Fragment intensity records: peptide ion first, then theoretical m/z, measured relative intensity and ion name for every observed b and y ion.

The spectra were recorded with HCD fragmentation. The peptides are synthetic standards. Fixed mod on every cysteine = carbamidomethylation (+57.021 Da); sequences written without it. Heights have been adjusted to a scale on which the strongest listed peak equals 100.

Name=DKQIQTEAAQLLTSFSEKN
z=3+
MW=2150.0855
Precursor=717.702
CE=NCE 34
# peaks
133.061 38 y1
243.140 2 b4^2
244.129 26 b2
261.156 64 y2
307.169 2 b5^2
357.693 5 b6^2
372.188 27 b3
390.198 23 y3
406.693 2 y7^2
422.214 14 b7^2
457.733 27 b8^2
463.235 3 y8^2
477.230 42 y4
485.272 32 b4
493.251 30 b9^2
557.280 23 b10^2
613.330 27 b5
613.822 23 b11^2
624.299 34 y5
670.364 3 b12^2
711.331 54 y6
714.378 12 b6
720.888 5 b13^2
812.378 100 y7
843.421 19 b7
881.455 2 b16^2
914.458 29 b8
925.463 54 y8
985.495 27 b9
1038.547 23 y9
1113.553 39 b10
1166.605 5 y10
1226.638 13 b11

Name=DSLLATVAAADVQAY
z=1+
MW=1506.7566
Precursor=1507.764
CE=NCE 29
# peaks
182.081 7 y1
316.150 27 b3
381.177 17 y3
429.234 41 b4
480.245 12 y4
500.271 56 b5
601.319 59 b6
700.388 56 b7
771.425 100 b8
808.384 10 y8
842.462 88 b9
913.499 46 b10
1028.526 29 b11
1127.594 15 b12
1326.690 27 b14

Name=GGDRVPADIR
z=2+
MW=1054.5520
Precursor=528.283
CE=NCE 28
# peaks
175.119 4 y1
288.203 100 y2
386.178 2 b4
413.748 4 y7^2
485.247 1 b5
571.320 4 y5
670.388 2 y6
768.363 79 b8
881.448 2 b9

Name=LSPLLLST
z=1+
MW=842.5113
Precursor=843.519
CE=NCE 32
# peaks
201.123 7 b2
207.098 9 y2
298.176 39 b3
411.260 84 b4
433.266 5 y4
524.344 100 b5
637.428 26 b6
643.403 35 y6
724.460 11 b7

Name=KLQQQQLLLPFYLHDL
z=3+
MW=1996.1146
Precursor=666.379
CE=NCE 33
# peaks
132.102 17 y1
242.186 8 b2
247.129 7 y2
249.655 2 b4^2
313.685 21 b5^2
370.245 10 b3
377.714 57 b6^2
384.188 100 y3
404.205 1 y6^2
434.256 32 b7^2
452.732 83 y7^2
490.798 5 b8^2
497.272 24 y4
509.274 6 y8^2
626.362 14 b5
660.335 31 y5
754.421 64 b6
807.404 21 y6
867.505 64 b7
904.456 97 y7
980.589 49 b8
1017.540 15 y8
1093.673 13 b9
1130.625 5 y9

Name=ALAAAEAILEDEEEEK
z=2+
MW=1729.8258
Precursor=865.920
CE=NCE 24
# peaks
147.113 5 y1
185.128 21 b2
256.166 38 b3
276.155 7 y2
327.203 34 b4
398.240 23 b5
405.198 8 y3
527.282 38 b6
534.241 9 y4
598.320 54 b7
663.283 9 y5
711.404 40 b8
738.341 1 y13^2
773.860 3 y14^2
778.310 28 y6
824.488 13 b9
907.353 60 y7
953.530 4 b10
1020.437 100 y8
1068.557 1 b11
1133.521 57 y9
1197.600 1 b12
1204.558 55 y10
1326.642 1 b13
1333.601 45 y11
1404.638 34 y12
1475.675 13 y13
1546.712 10 y14

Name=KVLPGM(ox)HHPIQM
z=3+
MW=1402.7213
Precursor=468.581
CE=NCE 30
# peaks
150.058 65 y1
228.171 10 b2
278.117 24 y2
341.255 24 b3
390.215 2 b7^2
391.201 3 y3
458.745 62 b8^2
488.254 8 y4
495.329 4 b5
507.271 28 b9^2
532.244 17 y9^2
563.813 100 b10^2
588.786 8 y10^2
625.313 4 y5
627.842 41 b11^2
638.320 3 y11^2
762.372 3 y6
779.423 10 b7
916.482 11 b8
1063.481 2 y9

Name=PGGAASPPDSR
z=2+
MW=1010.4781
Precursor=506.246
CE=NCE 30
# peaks
155.081 28 b2
212.103 32 b3
262.151 42 y2
283.140 51 b4
329.661 5 y6^2
354.177 41 b5
441.209 18 b6
474.231 6 y4
571.283 70 y5
658.315 100 y6
729.353 54 y7
750.342 8 b9
800.390 11 y8
857.411 30 y9
914.433 65 y10

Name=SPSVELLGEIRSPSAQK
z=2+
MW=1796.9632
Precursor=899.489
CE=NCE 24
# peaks
147.113 20 y1
185.092 7 b2
275.171 8 y2
346.208 7 y3
371.193 7 b4
500.235 25 b5
530.293 16 y5
613.319 37 b6
617.325 16 y6
649.875 9 y12^2
714.396 8 y13^2
726.403 34 b7
763.930 16 y14^2
773.426 28 y7
807.446 43 y15^2
826.436 27 b16^2
855.973 10 y16^2
886.510 39 y8
912.467 15 b9
1015.553 11 y9
1025.551 11 b10
1072.575 100 y10
1181.652 12 b11
1185.659 41 y11
1268.684 19 b12
1298.743 21 y12
1427.785 22 y13
1523.806 8 b15
1613.886 8 y15
1651.865 11 b16

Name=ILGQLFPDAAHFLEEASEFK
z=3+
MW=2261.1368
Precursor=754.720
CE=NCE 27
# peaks
147.113 5 y1
227.175 33 b2
284.197 5 b3
294.181 12 y2
412.255 13 b4
423.224 3 y3
510.256 5 y4
525.340 5 b5
581.293 3 y5
618.798 5 y10^2
654.317 2 y11^2
672.408 2 b6
689.836 5 y12^2
710.336 3 y6
747.349 5 y13^2
795.875 100 y14^2
839.378 4 y7
869.410 61 y15^2
925.952 28 y16^2
952.462 8 y8
1018.492 71 y18^2
1026.562 2 b10
1075.034 10 y19^2
1099.531 12 y9
1236.589 8 y10
1307.627 5 y11
1378.664 4 y12
1493.691 2 y13
1590.743 25 y14

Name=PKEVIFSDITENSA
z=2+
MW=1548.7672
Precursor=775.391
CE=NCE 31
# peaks
177.087 64 y2
226.155 55 b2
291.130 53 y3
355.198 39 b3
420.173 12 y4
454.266 70 b4
458.742 25 b8^2
515.284 5 b9^2
521.220 24 y5
565.808 13 b10^2
567.350 100 b5
630.330 15 b11^2
634.304 7 y6
687.351 28 b12^2
714.419 66 b6
730.867 23 b13^2
801.451 24 b7
836.363 4 y8
916.477 55 b8
983.432 6 y9
1029.562 66 b9
1096.516 4 y10
1130.609 36 b10
1259.652 42 b11
1373.695 13 b12
1452.722 1 y13